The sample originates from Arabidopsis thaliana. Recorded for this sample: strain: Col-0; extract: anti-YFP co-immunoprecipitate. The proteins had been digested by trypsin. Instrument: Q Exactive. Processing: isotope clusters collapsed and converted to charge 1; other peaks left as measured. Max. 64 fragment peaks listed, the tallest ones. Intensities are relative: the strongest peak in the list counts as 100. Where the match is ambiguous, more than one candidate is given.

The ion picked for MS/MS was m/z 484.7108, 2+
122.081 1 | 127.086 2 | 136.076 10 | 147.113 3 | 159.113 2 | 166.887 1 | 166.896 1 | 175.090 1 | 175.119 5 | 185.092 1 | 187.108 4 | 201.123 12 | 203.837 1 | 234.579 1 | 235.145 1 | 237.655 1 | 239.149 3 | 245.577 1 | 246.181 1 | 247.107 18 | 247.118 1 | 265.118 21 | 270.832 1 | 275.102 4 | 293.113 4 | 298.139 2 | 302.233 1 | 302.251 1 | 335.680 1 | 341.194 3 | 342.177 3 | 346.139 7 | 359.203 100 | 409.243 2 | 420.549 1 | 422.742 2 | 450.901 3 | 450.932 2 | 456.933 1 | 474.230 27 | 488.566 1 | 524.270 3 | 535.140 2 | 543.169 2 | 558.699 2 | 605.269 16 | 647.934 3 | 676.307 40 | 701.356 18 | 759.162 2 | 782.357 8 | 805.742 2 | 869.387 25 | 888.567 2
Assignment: EYAMDPSR
P(correct): 99%
PTMs: none
Theoretical neutral mass: 967.4069 Da
Precursor error: +0.1 ppm
Intensity explained: 62%
Order not shown by the fragments: E1-Y2, P6-S7
What each peak is:
y3	359.203
y6	676.307
y4	474.230
a2	265.118
y5	605.269
imm. Y	136.076
b3-H2O	346.139
y1	175.119
b2	293.113
b2-H2O	275.102
y3-NH3	342.177
y3-H2O	341.194
int(PS)	185.092